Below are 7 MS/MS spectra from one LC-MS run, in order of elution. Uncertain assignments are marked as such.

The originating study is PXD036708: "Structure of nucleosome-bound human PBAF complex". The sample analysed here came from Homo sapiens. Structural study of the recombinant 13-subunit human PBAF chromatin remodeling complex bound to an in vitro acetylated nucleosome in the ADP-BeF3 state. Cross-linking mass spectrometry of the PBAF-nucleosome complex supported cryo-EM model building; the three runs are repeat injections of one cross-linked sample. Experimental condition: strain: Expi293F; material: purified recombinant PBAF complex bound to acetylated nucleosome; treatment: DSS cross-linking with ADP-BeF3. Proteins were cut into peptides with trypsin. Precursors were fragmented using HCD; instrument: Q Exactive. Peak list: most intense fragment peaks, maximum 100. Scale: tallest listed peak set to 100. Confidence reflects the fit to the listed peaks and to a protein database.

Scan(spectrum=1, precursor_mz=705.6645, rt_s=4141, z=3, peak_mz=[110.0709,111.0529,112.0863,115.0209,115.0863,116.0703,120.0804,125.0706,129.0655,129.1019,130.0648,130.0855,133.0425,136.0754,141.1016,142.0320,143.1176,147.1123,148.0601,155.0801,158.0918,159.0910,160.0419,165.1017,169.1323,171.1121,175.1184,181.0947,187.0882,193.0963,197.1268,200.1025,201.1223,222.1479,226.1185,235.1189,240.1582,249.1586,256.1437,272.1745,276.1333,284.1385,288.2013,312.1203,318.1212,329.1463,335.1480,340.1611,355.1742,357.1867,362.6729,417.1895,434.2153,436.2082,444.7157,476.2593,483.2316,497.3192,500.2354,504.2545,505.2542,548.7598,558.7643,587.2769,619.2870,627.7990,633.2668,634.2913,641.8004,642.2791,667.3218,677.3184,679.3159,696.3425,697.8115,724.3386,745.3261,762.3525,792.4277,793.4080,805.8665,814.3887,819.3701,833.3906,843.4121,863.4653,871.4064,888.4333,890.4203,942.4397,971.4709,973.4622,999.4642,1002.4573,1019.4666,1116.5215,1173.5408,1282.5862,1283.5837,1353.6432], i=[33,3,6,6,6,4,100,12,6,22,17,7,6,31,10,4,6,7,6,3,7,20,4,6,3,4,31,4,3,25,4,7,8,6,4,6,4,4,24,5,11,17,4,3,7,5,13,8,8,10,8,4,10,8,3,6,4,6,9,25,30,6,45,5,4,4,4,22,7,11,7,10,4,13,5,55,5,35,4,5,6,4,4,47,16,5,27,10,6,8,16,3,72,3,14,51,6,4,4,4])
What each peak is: none
Candidates, best first: unassigned

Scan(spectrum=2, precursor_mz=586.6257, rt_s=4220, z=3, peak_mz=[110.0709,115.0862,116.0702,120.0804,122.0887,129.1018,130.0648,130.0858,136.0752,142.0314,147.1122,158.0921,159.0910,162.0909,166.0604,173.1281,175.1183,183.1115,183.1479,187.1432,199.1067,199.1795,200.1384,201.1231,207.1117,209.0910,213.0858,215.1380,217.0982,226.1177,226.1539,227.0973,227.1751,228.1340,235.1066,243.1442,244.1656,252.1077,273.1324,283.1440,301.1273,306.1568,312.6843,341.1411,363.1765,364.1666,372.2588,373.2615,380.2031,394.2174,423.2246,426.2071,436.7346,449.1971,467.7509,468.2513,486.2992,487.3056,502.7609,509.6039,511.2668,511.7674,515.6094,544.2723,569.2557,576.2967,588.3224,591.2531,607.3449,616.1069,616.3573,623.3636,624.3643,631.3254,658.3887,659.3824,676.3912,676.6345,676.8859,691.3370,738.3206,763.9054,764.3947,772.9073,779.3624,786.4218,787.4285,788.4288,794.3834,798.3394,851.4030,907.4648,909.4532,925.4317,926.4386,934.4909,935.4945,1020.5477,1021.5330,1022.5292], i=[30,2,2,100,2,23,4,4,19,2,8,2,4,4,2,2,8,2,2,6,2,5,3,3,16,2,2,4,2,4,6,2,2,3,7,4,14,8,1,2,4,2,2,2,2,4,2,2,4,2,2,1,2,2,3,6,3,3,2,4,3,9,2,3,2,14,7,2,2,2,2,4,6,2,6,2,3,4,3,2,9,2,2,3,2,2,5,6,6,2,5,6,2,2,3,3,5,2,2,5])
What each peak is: 175.1183: y1 +R, 306.1568: y2 +M, 591.2531: y5 +S[-18.0106]SE, 738.3206: y6 +F, 851.4030: y7 +L, 426.2071: y7++, 631.3254: b6, 794.3834: b7 +Y, 907.4648: b8 +I, 1020.5477: b9 +L, 158.0921: y1-NH3, 120.0804: immonium F, 136.0752: immonium Y
Candidates, best first:
  KINMSGYILFS[-18.0106]SEMR - 30%
  KINMSGYILFSS[-18.0106]EMR - 30%
  KINMSGYILFSSE[-18.0106]MR - 15%
Positional isomers that this scan does not fully resolve.

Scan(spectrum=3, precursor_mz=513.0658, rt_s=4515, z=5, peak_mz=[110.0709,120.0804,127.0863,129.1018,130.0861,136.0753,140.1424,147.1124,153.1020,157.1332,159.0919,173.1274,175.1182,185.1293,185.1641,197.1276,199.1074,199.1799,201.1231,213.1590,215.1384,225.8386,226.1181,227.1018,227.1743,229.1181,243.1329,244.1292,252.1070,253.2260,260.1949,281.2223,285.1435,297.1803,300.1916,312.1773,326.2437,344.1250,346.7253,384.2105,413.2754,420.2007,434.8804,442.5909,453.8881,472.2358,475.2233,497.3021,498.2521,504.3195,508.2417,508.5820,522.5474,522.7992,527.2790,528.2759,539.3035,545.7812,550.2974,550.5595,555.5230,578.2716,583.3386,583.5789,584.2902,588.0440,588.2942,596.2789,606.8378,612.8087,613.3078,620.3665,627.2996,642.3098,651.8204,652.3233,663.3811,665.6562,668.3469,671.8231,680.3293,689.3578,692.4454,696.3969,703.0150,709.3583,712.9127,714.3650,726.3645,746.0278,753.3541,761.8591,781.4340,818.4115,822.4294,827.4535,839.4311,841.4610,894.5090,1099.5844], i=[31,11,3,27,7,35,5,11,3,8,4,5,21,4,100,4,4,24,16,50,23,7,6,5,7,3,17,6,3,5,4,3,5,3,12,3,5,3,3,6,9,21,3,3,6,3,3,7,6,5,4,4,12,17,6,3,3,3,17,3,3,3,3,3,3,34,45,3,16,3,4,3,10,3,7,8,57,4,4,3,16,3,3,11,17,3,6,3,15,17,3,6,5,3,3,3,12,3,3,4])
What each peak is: 175.1182: y1 +R, 312.1773: y2 +H, 498.2521: y3 +W, 627.2996: y4 +E, 726.3645: y5 +V, 545.7812: y8++ +NHL, 651.8204: y10++ +PD, 434.8804: y10+++, 680.3293: y11++ +G, 453.8881: y11+++, 761.8591: y12++ +Y, 508.2417: y12+++, 818.4115: y13++ +L, 703.0150: y17+++, 746.0278: y18+++ +E, 213.1590: b2 +LV, 326.2437: b3 +I, 822.4294: y6-NH3, 671.8231: y11-NH3++, 753.3541: y12-NH3++, 185.1641: a2, 472.2358: int(LDKD), 528.2759: int(LVEW), 110.0709: immonium H, 136.0753: immonium Y, 159.0919: immonium W, 652.3233: y10++ iso1
Candidates, best first:
  LVIELDKDLYGPDNHLVEWHR - 99%
Molecular formula: C117H177N31O34; Error: -5.8 ppm; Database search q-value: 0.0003

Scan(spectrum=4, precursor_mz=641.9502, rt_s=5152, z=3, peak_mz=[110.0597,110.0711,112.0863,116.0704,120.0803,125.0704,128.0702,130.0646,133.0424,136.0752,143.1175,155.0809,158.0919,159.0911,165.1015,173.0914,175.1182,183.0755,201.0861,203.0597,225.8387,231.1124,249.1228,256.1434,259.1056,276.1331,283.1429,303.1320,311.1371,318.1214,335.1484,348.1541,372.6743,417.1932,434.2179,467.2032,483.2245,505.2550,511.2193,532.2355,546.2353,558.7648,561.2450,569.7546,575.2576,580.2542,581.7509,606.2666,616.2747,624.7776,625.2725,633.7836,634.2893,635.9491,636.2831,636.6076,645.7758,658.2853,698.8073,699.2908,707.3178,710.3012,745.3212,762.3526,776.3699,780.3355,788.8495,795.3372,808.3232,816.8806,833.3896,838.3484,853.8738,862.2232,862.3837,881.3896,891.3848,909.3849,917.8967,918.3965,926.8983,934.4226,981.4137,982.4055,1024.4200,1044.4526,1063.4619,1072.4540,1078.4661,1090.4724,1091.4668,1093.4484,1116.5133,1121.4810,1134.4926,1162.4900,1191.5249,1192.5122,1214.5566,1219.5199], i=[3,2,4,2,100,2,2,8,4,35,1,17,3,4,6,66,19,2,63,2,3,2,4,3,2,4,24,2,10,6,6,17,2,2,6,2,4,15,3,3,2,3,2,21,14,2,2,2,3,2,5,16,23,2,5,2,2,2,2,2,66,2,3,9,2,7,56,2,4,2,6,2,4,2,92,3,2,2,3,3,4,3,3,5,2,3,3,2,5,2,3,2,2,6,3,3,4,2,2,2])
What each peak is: none
Candidates, best first: none found

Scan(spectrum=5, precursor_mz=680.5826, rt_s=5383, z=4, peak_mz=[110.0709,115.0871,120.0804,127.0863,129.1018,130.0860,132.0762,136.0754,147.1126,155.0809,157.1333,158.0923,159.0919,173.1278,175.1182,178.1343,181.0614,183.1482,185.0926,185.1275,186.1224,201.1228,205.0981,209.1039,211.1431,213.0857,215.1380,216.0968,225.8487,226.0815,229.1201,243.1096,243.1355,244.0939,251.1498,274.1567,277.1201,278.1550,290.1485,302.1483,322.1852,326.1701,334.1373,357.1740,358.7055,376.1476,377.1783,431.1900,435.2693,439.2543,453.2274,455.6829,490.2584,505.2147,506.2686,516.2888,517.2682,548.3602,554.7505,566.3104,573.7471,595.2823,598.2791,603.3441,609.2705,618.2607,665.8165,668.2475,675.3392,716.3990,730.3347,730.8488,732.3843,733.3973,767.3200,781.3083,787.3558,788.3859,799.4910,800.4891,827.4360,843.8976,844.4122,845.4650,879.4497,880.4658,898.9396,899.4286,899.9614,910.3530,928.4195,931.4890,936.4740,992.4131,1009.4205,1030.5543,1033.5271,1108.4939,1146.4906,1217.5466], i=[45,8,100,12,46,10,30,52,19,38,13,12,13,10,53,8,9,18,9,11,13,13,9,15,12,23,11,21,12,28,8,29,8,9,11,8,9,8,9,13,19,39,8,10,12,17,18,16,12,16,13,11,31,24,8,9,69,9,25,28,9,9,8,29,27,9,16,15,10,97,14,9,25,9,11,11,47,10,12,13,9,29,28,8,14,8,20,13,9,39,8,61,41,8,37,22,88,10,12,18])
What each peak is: 175.1182: y1 +R, 290.1485: y2 +D, 377.1783: y3 +S, 490.2584: y4 +L, 603.3441: y5 +L, 732.3843: y6 +E, 879.4497: y7 +F, 936.4740: y8 +G, 1033.5271: y9 +P, 517.2682: y9++, 186.1224: b2 +GK, 1146.4906: b11, 573.7471: b11++, 1217.5466: b12 +A, 609.2705: b12++, 665.8165: b13++ +I, 730.3347: b14++ +E, 787.3558: b15++ +N, 843.8976: b16++ +L, 595.2823: b17+++ +P, 158.0923: y1-NH3, 598.2791: b6-NH3, 302.1483: int(PGF), 334.1373: int(GFE), 357.1740: int(IEN), 431.1900: int(PGFE), 120.0804: immonium F
Candidates, best first:
  GKEDGKD[-18.0106]SEFAAIENLPGFELLSDR - 30%
  GKED[-18.0106]GKDSEFAAIENLPGFELLSDR - 25%
  GKEDGKDS[-18.0106]EFAAIENLPGFELLSDR - 10%
  GKE[-18.0106]DGKDSEFAAIENLPGFELLSDR - 10%
Positional isomers that this scan does not fully resolve.

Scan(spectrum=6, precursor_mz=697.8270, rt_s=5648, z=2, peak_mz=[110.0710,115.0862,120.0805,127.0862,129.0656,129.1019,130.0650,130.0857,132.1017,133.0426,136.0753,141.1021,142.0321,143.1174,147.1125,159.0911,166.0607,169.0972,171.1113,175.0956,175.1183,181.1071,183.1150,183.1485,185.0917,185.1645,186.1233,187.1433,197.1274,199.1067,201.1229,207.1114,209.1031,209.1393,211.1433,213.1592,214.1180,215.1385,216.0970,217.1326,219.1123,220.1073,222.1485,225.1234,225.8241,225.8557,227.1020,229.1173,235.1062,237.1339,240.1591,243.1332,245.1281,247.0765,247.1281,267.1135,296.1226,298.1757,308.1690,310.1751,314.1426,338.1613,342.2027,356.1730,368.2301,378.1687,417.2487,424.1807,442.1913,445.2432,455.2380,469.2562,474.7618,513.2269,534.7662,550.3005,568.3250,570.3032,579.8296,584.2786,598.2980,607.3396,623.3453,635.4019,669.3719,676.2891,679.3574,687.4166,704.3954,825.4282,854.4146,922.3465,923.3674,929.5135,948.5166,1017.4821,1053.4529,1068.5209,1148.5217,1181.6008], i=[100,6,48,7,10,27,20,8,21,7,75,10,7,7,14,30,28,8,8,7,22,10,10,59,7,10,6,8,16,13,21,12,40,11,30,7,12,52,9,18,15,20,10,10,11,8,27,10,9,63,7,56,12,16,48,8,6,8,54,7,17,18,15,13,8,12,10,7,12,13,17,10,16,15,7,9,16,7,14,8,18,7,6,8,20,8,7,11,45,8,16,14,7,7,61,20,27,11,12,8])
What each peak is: 132.1017: y1 +L, 247.1281: y2 +D, 378.1687: y3 +M, 1053.4529: y9, 243.1332: b2 +EL, 342.2027: b3 +V, 854.4146: b8, 1017.4821: b9 +Y, 1148.5217: b10 +M, 229.1173: y2-H2O, 225.1234: b2-H2O, 215.1385: a2, 442.1913: int(PESQ), 513.2269: int(PESQA), 676.2891: int(PESQAY), 136.0753: immonium Y
Candidates, best first:
  ELVPESQAYMDL - 99%
Molecular formula: C61H95N13O22S; Error: -2.9 ppm; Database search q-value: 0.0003

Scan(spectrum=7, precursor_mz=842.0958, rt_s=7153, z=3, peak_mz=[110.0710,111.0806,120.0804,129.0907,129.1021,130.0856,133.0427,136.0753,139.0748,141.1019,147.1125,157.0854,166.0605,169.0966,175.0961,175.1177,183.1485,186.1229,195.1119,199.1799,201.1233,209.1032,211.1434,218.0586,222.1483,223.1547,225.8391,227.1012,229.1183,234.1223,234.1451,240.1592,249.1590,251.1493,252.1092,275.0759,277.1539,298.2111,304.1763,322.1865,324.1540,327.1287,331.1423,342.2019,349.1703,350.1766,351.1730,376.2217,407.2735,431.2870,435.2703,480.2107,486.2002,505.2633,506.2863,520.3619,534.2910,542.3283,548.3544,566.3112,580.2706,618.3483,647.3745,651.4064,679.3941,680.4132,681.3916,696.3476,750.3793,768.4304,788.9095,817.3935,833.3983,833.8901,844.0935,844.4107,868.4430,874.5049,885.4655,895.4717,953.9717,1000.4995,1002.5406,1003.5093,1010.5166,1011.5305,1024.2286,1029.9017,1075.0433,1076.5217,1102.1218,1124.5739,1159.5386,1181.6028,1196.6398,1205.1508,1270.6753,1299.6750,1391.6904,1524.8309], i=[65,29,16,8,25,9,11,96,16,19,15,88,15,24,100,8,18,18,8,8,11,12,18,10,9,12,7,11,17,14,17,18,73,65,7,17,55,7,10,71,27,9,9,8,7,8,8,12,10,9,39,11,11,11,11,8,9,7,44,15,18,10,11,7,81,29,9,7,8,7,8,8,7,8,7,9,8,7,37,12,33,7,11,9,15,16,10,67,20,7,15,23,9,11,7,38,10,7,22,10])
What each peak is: 147.1125: y1 +K, 234.1451: y2 +S, 349.1703: y3 +D, 480.2107: y4 +M, 1391.6904: y12, 696.3476: y12++, 788.9095: y13++ +K[+57.0215], 953.9717: y16++ +GC[+57.0215]I, 1010.5166: y17++ +L, 1075.0433: y18++ +E, 1124.5739: y19++ +V, 277.1539: b2 +YL, 376.2217: b3 +V, 505.2633: b4 +E, 618.3483: b5 +L, 129.1021: y1-H2O, 130.0856: y1-NH3, 1003.5093: y9-H2O, 817.3935: b7-H2O, 249.1590: a2, 331.1423: int(LGC[+57.0215]), 342.2019: int(LVE), 486.2002: int(PLC[+57.0215]D), 133.0427: immonium C(cam), 136.0753: immonium Y
Candidates, best first:
  YLVELGC[+57.0215]IK[+57.0215]PLC[+57.0215]DLLTVMDSK - 90%
Molecular formula: C111H186N26O34S3; Error: -5.2 ppm; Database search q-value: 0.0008